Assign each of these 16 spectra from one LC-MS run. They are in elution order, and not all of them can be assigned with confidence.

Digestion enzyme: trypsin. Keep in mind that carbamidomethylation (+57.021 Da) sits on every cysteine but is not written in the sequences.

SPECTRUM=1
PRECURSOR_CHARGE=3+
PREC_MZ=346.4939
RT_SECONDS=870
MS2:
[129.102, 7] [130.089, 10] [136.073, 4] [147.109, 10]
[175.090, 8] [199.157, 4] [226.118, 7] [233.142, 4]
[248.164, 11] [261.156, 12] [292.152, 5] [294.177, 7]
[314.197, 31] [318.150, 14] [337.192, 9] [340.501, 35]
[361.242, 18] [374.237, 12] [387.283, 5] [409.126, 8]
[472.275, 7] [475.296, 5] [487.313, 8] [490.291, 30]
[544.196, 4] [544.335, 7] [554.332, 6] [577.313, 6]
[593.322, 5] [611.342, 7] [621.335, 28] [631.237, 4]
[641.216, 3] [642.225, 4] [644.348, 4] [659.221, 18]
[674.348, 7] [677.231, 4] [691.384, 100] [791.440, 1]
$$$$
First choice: ECHYSITK - 0.90
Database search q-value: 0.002
Peak labels: 129.102 = y(1)-H2O, 136.073 = immonium Y, 248.164 = y(2), 361.242 = y(3), 409.126 = b(3)-H2O, 593.322 = y(5)-H2O, 611.342 = y(5), 659.221 = b(5)-H2O, 677.231 = b(5)

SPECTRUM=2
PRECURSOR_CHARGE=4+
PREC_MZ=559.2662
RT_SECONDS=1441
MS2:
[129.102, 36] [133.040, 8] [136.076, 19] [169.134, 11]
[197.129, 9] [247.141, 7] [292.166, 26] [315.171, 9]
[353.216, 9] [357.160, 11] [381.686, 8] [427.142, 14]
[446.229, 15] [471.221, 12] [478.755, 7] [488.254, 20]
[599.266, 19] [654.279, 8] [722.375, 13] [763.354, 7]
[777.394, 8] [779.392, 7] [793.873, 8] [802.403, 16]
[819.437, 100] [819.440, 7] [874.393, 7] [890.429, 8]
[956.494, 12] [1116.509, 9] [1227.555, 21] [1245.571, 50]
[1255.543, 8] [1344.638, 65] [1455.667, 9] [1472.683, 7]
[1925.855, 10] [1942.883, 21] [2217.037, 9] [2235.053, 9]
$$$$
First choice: YKPVCNQVECHPYLNQGK - 0.99
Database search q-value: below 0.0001
Peak labels: 129.102 = y(1)-H2O, 136.076 = immonium Y, 169.134 = internal PV-CO, 197.129 = internal PV, 292.166 = b(2), 315.171 = y(3)-NH3, 357.160 = internal PVC, 381.686 = b(6)^2+, 427.142 = internal ECH, 446.229 = y(4), 471.221 = internal NQVE, 478.755 = y(8)^2+, 488.254 = internal PYLN, 722.375 = y(6), 793.873 = y(13)^2+, 802.403 = y(7)-NH3, 819.437 = y(7), 890.429 = b(7), 956.494 = y(8), 1116.509 = y(9), 1227.555 = y(10)-H2O, 1245.571 = y(10), 1344.638 = y(11), 1455.667 = y(12)-NH3, 1472.683 = y(12), 1925.855 = y(16)-NH3, 1942.883 = y(16)

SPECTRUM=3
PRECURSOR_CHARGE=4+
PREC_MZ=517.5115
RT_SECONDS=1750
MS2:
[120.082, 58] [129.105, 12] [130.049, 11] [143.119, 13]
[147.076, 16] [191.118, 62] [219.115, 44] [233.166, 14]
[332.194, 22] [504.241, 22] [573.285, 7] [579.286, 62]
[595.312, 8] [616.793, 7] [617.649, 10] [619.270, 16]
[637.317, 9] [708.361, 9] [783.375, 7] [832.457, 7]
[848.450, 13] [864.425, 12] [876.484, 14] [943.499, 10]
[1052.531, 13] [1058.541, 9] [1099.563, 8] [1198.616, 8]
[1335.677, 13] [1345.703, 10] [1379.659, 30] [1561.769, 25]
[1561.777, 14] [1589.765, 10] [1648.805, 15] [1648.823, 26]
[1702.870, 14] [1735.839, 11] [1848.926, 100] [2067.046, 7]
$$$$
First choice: EPLLENLTSEYDLDLFR - 0.55; alternatively RTRSCSSASSVSGGQSVLIGA - 0.10
Peak labels, assuming the first: 120.082 = immonium F, 332.194 = y(5)^2+, 579.286 = y(9)^2+, 864.425 = y(14)^2+

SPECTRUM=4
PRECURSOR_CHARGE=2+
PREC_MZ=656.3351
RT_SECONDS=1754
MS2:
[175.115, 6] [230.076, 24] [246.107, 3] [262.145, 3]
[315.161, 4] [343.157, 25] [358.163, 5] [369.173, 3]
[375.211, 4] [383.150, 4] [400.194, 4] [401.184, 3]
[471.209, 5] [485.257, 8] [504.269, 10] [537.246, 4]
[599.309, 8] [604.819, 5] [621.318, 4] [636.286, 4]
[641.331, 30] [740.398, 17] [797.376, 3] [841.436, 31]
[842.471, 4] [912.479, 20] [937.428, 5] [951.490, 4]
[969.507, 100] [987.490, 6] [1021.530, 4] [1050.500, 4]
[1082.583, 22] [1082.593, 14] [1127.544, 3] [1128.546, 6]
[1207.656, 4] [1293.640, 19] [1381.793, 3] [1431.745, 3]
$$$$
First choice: NDIGATVHELSR - 0.99
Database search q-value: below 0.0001
Peak labels: 175.115 = y(1), 230.076 = b(2), 262.145 = y(2), 315.161 = a(3), 343.157 = b(3), 383.150 = b(4)-NH3, 471.209 = b(5), 485.257 = y(9)^2+, 504.269 = y(4), 599.309 = y(11)^2+, 641.331 = y(5), 740.398 = y(6), 841.436 = y(7), 912.479 = y(8), 937.428 = b(9), 951.490 = y(9)-H2O, 969.507 = y(9), 1050.500 = b(10), 1082.593 = y(10)

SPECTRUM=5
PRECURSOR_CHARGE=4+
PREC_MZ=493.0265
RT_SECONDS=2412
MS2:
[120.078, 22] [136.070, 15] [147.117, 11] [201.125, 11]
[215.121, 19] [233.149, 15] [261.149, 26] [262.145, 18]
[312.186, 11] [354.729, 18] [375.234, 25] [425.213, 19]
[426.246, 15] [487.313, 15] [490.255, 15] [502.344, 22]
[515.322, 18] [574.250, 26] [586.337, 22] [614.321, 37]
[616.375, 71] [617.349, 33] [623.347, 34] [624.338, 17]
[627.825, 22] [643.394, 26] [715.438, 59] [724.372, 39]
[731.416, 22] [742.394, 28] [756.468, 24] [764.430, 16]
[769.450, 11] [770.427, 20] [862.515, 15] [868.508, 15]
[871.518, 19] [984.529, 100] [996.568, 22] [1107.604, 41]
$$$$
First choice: KTQHGVLSQQFVELINK - 0.90
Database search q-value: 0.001
Peak labels: 147.117 = y(1), 426.246 = b(8)^2+, 616.375 = y(5), 715.438 = y(6), 862.515 = y(7), 1107.604 = b(10)

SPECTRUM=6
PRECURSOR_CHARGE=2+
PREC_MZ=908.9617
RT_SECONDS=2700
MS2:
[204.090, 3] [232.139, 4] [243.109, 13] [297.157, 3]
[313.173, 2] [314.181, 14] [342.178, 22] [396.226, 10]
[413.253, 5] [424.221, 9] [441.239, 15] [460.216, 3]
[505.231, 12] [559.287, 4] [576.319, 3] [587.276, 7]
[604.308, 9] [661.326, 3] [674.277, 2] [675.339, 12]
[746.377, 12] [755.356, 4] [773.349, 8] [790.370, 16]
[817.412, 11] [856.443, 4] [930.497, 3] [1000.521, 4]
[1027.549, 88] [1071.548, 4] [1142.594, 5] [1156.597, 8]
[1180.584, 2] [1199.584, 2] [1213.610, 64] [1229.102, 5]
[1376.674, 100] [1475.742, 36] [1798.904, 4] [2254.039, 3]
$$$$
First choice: AGNVVYGEPIAAGLGTDGR - 0.99
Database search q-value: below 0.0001
Peak labels: 232.139 = y(2), 243.109 = b(3), 314.181 = a(4), 342.178 = b(4), 424.221 = b(5)-NH3, 441.239 = b(5), 505.231 = y(5), 587.276 = b(6)-NH3, 604.308 = b(6), 661.326 = b(7), 675.339 = y(7), 746.377 = y(8), 773.349 = b(8)-NH3, 790.370 = b(8), 817.412 = y(9), 930.497 = y(10), 1000.521 = b(10), 1027.549 = y(11), 1071.548 = b(11), 1142.594 = b(12), 1156.597 = y(12), 1199.584 = b(13), 1213.610 = y(13), 1376.674 = y(14), 1475.742 = y(15)

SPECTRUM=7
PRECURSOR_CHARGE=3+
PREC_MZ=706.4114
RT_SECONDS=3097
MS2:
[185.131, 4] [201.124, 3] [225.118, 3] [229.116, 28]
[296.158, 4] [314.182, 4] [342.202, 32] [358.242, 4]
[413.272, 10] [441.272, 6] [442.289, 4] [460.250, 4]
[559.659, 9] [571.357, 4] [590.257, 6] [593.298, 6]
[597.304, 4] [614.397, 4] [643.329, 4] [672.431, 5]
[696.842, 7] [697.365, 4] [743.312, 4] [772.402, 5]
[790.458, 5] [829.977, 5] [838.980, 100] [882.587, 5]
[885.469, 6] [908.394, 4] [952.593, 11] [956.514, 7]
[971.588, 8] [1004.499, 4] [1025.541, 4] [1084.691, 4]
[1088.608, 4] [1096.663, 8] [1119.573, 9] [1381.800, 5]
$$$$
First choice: VELVPPTPAEIPTAIQSVKK - 0.90
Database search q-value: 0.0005
Peak labels: 201.124 = a(2), 229.116 = b(2), 296.158 = internal PPT, 342.202 = b(3), 441.272 = b(4), 571.357 = y(5)-H2O, 790.458 = y(15)^2+, 829.977 = y(16)-H2O^2+, 838.980 = y(16)^2+, 971.588 = y(9), 1381.800 = y(13)

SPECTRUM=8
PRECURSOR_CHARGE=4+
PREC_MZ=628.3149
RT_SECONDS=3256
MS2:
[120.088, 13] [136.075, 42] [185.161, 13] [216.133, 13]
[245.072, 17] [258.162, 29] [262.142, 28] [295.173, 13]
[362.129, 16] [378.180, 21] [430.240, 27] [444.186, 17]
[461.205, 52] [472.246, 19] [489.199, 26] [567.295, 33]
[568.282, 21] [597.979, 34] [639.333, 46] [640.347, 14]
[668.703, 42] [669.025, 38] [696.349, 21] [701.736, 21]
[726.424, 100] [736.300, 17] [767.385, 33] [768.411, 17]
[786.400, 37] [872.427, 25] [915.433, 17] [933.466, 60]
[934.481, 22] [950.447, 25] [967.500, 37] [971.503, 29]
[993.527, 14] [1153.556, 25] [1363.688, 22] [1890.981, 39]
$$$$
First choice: EDYVLVAGHYPIWSIAEHGPTR - 0.90
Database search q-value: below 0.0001
Peak labels: 136.075 = immonium Y, 430.240 = y(4), 489.199 = b(4)-H2O, 567.295 = y(5), 568.282 = y(10)-H2O^2+, 597.979 = y(16)^3+, 696.349 = y(6), 767.385 = y(7), 872.427 = b(15)^2+, 967.500 = y(9), 993.527 = y(18)-H2O^2+, 1153.556 = y(10), 1363.688 = y(12), 1890.981 = y(17)

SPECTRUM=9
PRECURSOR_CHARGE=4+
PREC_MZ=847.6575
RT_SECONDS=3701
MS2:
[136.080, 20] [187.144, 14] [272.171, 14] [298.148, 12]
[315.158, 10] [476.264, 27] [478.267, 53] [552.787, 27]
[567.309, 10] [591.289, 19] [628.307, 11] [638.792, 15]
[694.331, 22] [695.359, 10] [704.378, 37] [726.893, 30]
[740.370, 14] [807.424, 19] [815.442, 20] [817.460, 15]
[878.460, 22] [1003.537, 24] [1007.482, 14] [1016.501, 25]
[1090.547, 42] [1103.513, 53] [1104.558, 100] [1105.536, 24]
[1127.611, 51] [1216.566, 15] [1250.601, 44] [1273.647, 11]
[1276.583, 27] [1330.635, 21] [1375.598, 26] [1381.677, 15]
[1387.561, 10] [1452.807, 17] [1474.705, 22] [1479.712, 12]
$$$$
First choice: GYSFGHPSSVAGEVVFNTGLGGYPEALTDPAYK - 0.90
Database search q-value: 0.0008
Peak labels: 478.267 = y(4), 552.787 = y(10)^2+, 638.792 = b(13)^2+, 694.331 = y(6), 807.424 = y(7), 878.460 = y(8), 1104.558 = y(10), 1250.601 = y(11)-NH3, 1276.583 = b(13), 1381.677 = y(13), 1474.705 = b(15)

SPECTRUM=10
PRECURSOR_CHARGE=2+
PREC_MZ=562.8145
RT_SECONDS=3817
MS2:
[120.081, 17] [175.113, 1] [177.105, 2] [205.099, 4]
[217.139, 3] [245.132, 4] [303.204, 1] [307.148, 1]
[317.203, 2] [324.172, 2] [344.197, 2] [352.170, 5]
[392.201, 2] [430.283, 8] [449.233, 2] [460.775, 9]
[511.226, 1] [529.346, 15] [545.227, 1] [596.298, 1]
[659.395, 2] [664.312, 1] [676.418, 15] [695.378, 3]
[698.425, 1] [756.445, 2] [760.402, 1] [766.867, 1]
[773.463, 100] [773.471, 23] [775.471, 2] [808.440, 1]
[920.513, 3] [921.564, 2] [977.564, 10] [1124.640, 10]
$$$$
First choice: FGFPFVLAAR - 0.99
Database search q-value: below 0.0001
Peak labels: 120.081 = immonium F, 177.105 = a(2), 205.099 = b(2), 245.132 = internal FP, 324.172 = a(3), 352.170 = b(3), 392.201 = internal FPF, 430.283 = y(4), 460.775 = y(8)^2+, 529.346 = y(5), 596.298 = b(5), 659.395 = y(6)-NH3, 676.418 = y(6), 756.445 = y(7)-NH3, 773.463 = y(7), 808.440 = b(7), 977.564 = y(9), 1124.640 = parent

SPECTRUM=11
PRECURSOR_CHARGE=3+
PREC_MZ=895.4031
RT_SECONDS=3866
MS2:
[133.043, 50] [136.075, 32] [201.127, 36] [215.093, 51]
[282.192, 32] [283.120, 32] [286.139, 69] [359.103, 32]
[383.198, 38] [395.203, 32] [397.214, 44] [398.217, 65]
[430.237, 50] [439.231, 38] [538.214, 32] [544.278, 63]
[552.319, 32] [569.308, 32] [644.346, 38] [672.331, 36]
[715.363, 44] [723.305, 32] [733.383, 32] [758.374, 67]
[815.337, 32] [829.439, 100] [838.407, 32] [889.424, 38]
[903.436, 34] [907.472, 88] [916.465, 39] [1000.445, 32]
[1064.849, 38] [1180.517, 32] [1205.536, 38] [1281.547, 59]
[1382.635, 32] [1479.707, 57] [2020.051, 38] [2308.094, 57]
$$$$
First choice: DTCPPLMLYNPTTYQMDVNPEGK - 0.90
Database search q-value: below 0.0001
Peak labels: 133.043 = immonium C(cam), 136.075 = immonium Y, 359.103 = b(3)-H2O, 430.237 = y(4), 544.278 = y(5), 758.374 = y(7), 815.337 = b(7), 889.424 = y(8), 1000.445 = y(9)-NH3, 1180.517 = y(10), 1205.536 = b(10), 1382.635 = y(12), 1479.707 = y(13), 2308.094 = y(20)

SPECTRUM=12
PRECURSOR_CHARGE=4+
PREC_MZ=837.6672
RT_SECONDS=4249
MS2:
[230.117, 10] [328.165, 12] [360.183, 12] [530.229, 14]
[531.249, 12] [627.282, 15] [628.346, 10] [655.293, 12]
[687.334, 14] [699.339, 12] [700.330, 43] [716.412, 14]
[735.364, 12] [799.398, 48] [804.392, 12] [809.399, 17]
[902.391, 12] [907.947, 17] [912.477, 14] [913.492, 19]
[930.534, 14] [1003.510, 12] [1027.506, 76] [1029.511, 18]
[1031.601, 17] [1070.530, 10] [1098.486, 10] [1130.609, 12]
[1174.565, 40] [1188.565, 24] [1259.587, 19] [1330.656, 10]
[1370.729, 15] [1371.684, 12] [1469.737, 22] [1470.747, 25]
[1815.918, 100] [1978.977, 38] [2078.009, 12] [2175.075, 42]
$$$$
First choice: REEDGIVLDFPVYPTFPQDFHEVEDLIK - 0.90
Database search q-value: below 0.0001
Peak labels: 530.229 = b(4), 700.330 = b(6), 716.412 = y(6), 735.364 = y(12)^2+, 799.398 = b(7), 907.947 = y(15)^2+, 912.477 = b(8), 1027.506 = b(9), 1174.565 = b(10), 1469.737 = y(12), 1470.747 = y(12) iso1

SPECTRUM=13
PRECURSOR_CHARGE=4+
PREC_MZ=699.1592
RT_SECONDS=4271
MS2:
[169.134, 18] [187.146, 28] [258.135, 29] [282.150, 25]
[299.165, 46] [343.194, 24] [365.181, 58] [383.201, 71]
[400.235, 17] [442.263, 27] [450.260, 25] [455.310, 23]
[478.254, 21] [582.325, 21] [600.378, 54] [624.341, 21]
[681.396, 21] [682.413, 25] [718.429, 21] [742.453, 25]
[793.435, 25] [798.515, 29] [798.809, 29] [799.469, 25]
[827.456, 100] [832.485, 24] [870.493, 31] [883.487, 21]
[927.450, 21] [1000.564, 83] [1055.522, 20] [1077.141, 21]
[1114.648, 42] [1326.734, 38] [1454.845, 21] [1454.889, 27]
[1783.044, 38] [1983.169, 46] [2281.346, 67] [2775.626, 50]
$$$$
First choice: QGLTLGAGLSLTQVKNVLSDVVSRLPK - 0.90
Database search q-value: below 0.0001
Peak labels: 282.150 = b(3)-NH3, 600.378 = y(5), 624.341 = b(7)-NH3, 682.413 = y(6)-NH3, 718.429 = y(20)^3+, 798.515 = y(7), 798.809 = y(23)^3+, 832.485 = y(24)^3+, 1000.564 = y(9), 1077.141 = y(20)^2+, 1454.889 = y(13), 1783.044 = y(16), 1983.169 = y(18), 2281.346 = y(22)

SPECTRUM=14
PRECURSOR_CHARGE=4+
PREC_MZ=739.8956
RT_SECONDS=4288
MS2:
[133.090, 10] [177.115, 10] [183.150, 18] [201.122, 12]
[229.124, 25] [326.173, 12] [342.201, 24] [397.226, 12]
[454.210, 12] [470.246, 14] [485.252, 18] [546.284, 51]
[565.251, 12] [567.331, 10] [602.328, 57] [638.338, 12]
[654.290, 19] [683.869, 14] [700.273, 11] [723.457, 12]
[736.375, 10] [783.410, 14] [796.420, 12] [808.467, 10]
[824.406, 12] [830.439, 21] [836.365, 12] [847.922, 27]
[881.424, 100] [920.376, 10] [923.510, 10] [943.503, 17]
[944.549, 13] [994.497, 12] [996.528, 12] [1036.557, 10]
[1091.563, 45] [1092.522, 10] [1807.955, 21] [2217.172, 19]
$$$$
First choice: DLLQPEVAVALLEAQAGTGHIIDPATSAR - 0.90
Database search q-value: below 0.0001
Peak labels: 201.122 = a(2), 326.173 = internal PEV, 342.201 = b(3), 602.328 = y(6), 683.869 = y(14)^2+, 783.410 = y(16)^2+, 830.439 = y(8), 847.922 = y(17)^2+, 943.503 = y(9), 996.528 = y(20)^2+, 1036.557 = b(10), 1807.955 = y(18)

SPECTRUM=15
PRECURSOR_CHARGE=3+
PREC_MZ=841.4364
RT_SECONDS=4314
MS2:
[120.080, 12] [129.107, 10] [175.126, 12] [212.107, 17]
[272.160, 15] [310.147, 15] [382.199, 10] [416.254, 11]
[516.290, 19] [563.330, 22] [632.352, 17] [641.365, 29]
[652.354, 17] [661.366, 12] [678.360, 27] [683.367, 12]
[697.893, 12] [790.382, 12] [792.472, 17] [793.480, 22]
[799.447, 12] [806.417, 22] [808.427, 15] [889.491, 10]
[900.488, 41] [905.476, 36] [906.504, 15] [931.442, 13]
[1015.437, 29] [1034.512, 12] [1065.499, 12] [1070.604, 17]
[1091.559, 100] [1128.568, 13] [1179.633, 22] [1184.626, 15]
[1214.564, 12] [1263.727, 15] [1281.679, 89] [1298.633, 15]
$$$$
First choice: GIETGAEDLEILPNGLTFFSTGLK - 0.90
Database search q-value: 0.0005
Peak labels: 120.080 = immonium F, 272.160 = a(3), 632.352 = y(12)-H2O^2+, 652.354 = y(6), 697.893 = y(13)^2+, 799.447 = y(7), 900.488 = y(8), 1070.604 = y(10), 1128.568 = b(11), 1184.626 = y(11), 1281.679 = y(12)

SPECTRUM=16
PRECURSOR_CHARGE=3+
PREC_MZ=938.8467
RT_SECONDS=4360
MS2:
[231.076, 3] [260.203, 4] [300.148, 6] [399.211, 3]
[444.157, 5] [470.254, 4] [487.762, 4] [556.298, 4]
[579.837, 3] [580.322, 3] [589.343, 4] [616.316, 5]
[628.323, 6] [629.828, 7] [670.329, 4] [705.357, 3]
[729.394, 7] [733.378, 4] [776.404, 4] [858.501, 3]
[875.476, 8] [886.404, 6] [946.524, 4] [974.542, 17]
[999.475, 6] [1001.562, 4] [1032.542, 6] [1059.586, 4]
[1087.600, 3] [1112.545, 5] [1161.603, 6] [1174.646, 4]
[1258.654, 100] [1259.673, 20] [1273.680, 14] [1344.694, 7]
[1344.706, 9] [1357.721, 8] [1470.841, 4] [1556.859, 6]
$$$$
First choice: LQGSKFDVVLADALVPCGELLSELLK - 0.90
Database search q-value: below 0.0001
Peak labels: 487.762 = b(9)^2+, 579.837 = b(11)^2+, 589.343 = y(5), 628.323 = b(12)-H2O^2+, 629.828 = y(11)^2+, 729.394 = b(14)^2+, 776.404 = b(7), 875.476 = b(8), 946.524 = a(9), 974.542 = b(9), 1001.562 = y(9), 1087.600 = b(10), 1161.603 = y(10), 1258.654 = y(11), 1273.680 = b(12), 1344.706 = b(13), 1357.721 = y(12), 1470.841 = y(13), 1556.859 = b(15)